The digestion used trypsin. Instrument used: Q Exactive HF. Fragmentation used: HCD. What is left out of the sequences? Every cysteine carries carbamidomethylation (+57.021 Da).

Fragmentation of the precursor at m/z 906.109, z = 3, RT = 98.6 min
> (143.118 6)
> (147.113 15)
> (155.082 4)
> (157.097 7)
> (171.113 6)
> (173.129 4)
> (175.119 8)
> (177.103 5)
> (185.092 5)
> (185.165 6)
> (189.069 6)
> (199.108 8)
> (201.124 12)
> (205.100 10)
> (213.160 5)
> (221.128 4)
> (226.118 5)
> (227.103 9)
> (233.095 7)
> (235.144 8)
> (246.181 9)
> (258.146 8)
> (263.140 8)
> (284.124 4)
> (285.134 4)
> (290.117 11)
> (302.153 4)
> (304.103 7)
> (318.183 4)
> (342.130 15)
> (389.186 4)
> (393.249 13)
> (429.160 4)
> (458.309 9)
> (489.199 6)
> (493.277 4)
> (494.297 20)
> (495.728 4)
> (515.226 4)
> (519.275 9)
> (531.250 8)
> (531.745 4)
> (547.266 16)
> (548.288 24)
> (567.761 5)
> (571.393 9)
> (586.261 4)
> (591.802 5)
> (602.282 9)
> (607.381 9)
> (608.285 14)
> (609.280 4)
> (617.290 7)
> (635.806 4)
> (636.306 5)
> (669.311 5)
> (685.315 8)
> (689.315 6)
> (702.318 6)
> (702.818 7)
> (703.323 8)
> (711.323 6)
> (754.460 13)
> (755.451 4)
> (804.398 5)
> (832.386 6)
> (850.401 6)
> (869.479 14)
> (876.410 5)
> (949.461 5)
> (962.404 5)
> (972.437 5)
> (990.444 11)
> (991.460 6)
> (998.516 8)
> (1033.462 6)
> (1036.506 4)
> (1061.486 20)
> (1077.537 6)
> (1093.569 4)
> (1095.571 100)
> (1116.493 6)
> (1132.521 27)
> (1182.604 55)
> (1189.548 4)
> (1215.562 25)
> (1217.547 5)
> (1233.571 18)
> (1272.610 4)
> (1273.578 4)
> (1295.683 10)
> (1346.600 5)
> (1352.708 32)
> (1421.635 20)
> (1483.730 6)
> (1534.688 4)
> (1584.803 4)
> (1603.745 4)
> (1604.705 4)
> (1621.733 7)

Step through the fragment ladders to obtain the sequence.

For precursor m/z 906.109 and charge 3+: neutral mass 2715.305 Da.

Starting from water plus a proton (19.018), the y series reads from the C-terminus:
y1 147.113: +128.095 = K
y2 246.181: +99.068 = V
y3 393.249: +147.068 = F
y4 494.297: +101.048 = T
y5 607.381: +113.084 = L/I
y6 754.460: +147.079 = F
y7 869.479: +115.019 = D
y8 998.516: +129.037 = E
y9 1095.571: +97.055 = P
y10 1182.604: +87.033 = S
y11 1295.683: +113.079 = L/I
y12 1352.708: +57.025 = G
y13 1483.730: +131.022 = M
From the last y ion to the intact peptide (MH+): 1232.58 = a gap of unknown composition

For the b series, read from the N-terminus and start from a proton (1.007):
b2 263.140: +262.133 = perhaps V + Y (order unknown)
b4 547.266: +284.126 = perhaps F + H (order unknown)
b 876.410: +329.144 = a gap of unknown composition
b 990.444: +114.034 = N
b 1061.486: +71.042 = A
b 1132.521: +71.035 = A
b 1233.571: +101.050 = T
b 1421.635: +188.064 = perhaps G + M, or S + T (order unknown)
b 1621.733: +200.098 = perhaps A + E, or L/I + S, or T + V (order unknown)

Partial sequence: <gap 262.133><gap 284.126><gap 329.144>NAATMGLSPEDFLTFVK. L = Leu or Ile.

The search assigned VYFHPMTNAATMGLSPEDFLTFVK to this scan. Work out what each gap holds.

Gap 262.133 -> VY (262.132)
Gap 284.126 -> FH (284.127)
Gap 329.144 -> PMT (329.141)
Calculated mass 2715.308 Da; observed 2715.305 Da.

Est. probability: 99%
Peak assignments:
- internal GL-CO, 143.118
- y(1), 147.113
- internal SP-CO, 157.097
- internal GL, 171.113
- internal LS-CO, 173.129
- internal SP, 185.092
- internal MG, 189.069
- internal PE-CO, 199.108
- internal LS, 201.124
- internal MT-CO, 205.100
- internal PE, 227.103
- internal MT, 233.095
- a(2), 235.144
- y(2), 246.181
- internal GLS, 258.146
- b(2), 263.140
- internal FH, 285.134
- internal TMG, 290.117
- internal MGL, 302.153
- internal PED, 342.130
- internal MGLS, 389.186
- y(3), 393.249
- internal SPED, 429.160
- internal PEDF, 489.199
- y(4), 494.297
- b(8)^2+, 495.728
- internal PMTNA, 515.226
- b(9)^2+, 531.250
- b(4), 547.266
- y(9)^2+, 548.288
- internal PMTNAA, 586.261
- y(10)^2+, 591.802
- internal PEDFL, 602.282
- y(5), 607.381
- b(11)-H2O^2+, 608.285
- b(11)^2+, 617.290
- b(13)-H2O^2+, 702.318
- b(13)-NH3^2+, 702.818
- b(13)-NH3^2+ isotope, 703.323
- b(13)^2+, 711.323
- y(6), 754.460
- y(7), 869.479
- b(7), 876.410
- b(8)-H2O, 972.437
- b(8), 990.444
- y(8), 998.516
- b(9), 1061.486
- y(9), 1095.571
- b(10), 1132.521
- y(10), 1182.604
- b(11)-H2O, 1215.562
- b(11), 1233.571
- y(11), 1295.683
- b(12)-H2O, 1346.600
- y(12), 1352.708
- b(13), 1421.635
- y(13), 1483.730
- y(14), 1584.803
- b(15)-H2O, 1603.745
- b(15)-NH3, 1604.705
- b(15), 1621.733